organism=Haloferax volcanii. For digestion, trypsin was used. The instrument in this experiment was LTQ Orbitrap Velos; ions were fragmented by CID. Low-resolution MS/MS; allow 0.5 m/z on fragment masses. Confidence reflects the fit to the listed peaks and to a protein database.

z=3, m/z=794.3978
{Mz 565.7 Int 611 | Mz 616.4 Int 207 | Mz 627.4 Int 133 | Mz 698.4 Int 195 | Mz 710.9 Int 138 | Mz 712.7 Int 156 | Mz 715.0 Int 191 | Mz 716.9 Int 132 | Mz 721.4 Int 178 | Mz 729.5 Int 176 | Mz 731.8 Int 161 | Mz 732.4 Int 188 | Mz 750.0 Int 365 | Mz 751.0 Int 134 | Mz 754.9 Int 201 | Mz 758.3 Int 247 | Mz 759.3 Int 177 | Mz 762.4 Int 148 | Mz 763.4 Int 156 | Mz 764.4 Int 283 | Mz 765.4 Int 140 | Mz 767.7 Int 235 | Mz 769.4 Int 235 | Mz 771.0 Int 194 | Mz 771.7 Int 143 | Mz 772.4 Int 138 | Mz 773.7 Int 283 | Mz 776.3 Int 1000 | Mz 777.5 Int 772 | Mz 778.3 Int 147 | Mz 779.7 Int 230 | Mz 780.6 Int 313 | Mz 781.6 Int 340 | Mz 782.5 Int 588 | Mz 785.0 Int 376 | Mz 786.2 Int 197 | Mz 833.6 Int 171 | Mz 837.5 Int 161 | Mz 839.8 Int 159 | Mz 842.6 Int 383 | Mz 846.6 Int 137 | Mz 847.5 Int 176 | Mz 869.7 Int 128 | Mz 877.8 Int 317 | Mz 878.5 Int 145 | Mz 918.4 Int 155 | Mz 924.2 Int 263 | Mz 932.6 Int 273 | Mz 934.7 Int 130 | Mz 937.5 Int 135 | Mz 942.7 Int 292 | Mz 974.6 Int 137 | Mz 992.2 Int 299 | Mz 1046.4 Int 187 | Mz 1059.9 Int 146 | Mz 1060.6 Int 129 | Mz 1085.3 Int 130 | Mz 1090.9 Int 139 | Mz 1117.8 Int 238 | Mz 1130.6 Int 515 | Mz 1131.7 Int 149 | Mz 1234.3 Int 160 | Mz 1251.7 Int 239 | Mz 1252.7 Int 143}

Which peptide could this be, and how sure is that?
{"ADVIVEAANGPLTPDADDVLTER": 0.99}

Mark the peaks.
565.7 -> y10++, 616.4 -> y11++, 627.4 -> b6, 698.4 -> b7, 721.4 -> y13++, 732.4 -> y6 or b15++, 750.0 -> y14++, 769.4 -> b8, 842.6 -> y16++, 847.5 -> y7, 877.8 -> y17++, 918.4 -> y8, 932.6 -> b19++, 942.7 -> y18++, 992.2 -> y19++, 1130.6 -> y10, 1131.7 -> y10 M+1, 1251.7 -> b13, 1252.7 -> b13 M+1

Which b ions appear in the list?
b6, b7, b8, b13 and b19.

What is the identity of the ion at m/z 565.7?
m/z: 565.7 | Ion: y10++ | Description: the last 10 residues (PDADDVLTER), charge 2+

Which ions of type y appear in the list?
y7, y8, y10, y11, y13, y14, y16, y17, y18 and y19.